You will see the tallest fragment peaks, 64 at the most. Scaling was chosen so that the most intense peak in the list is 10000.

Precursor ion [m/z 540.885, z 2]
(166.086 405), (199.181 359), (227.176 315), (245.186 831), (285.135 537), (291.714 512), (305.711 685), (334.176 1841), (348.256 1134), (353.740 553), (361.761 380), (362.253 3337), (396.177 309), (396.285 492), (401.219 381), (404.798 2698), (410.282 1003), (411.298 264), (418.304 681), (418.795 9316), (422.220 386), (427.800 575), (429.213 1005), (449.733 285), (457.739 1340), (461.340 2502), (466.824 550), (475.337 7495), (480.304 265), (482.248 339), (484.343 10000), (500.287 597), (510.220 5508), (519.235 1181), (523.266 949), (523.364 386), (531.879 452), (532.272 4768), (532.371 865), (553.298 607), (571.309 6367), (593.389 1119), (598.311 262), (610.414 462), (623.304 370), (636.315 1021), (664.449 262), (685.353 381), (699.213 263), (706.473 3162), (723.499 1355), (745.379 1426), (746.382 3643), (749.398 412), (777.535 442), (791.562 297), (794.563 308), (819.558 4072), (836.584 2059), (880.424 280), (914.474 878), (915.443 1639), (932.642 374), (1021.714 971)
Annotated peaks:
y2	245.186
b5	610.414
b5++	305.711
b6	723.499
b6++	362.253
b7	836.584
b7++	418.795
b8++	475.337
y2-H2O	227.176
b4-NH3	480.304
b5-NH3	593.389
b6-NH3	706.473
b6-NH3++	353.740
b7-NH3	819.558
b7-NH3++	410.282
b8-NH3	932.642
b8-NH3++	466.824
p-H2O++	531.879
p-NH3++	532.371
internal ALLL	411.298
Candidates:
1) RRALLLLLL | 80%
2) ALRRLLLLL | 20%
More than one sequence is compatible with the scan.
Probable co-eluting peptide: SLADAINTEF, 2+, precursor 540.76. Ions: y1 166.086, y3 396.177, y4 510.220, b6 571.309, y5 623.304, b7 685.353, b9 915.443

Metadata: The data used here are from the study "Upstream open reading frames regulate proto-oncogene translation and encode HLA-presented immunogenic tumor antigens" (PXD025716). Species: Homo sapiens. The sample: material: CD34-enriched hematopoietic progenitor cells from mobilized blood; clinical group: benign (no hematological malignancy); extract: HLA class I peptides (W6/32 immunoaffinity); method: nano-LC-MS/MS, Orbitrap Fusion Lumos, CID, positive. The experiment did not involve protease digestion of the sample. These are CID spectra.